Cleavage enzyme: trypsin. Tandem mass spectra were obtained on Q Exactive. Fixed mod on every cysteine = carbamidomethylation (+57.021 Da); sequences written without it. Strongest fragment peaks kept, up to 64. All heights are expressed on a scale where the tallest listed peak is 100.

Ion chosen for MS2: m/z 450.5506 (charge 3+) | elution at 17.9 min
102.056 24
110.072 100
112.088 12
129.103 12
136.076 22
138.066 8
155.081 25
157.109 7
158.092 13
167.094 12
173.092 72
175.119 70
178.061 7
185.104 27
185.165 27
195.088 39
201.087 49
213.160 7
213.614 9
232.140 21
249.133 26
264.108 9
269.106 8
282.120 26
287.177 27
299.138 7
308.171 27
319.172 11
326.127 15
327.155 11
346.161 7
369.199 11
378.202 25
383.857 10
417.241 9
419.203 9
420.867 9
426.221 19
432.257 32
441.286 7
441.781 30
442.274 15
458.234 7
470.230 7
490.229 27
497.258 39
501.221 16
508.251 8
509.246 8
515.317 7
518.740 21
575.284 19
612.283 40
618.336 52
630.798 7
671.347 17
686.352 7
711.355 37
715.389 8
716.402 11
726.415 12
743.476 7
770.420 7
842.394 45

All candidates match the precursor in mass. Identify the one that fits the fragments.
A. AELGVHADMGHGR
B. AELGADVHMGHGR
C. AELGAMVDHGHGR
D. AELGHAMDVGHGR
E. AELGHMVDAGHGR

Pick E, AELGHMVDAGHGR. b and y ions with a match: 10 for A, 10 for B, 10 for C, 12 for D and 16 for E.

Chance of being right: 99%
Peak labels: 102.056: Imm-E, 110.072: Imm-H, 112.088: Imm-R-NH3, 157.109: y1-H2O, 158.092: y1-NH3, 167.094: int(GH-CO), 173.092: a2, 175.119: y1, 185.104: y3++, 195.088: int(GH), 201.087: b2, 213.614: y4++, 232.140: y2, 249.133: y5++, 269.106: int(HM), 308.171: int(LGH), 326.127: int(GHM), 346.161: y10+++, 369.199: y3, 383.857: y11+++, 426.221: y4, 490.229: y9++, 497.258: y5, 508.251: b5, 518.740: y10++, 575.284: y11++, 612.283: y6, 630.798: y12-H2O++, 711.355: y7, 842.394: y8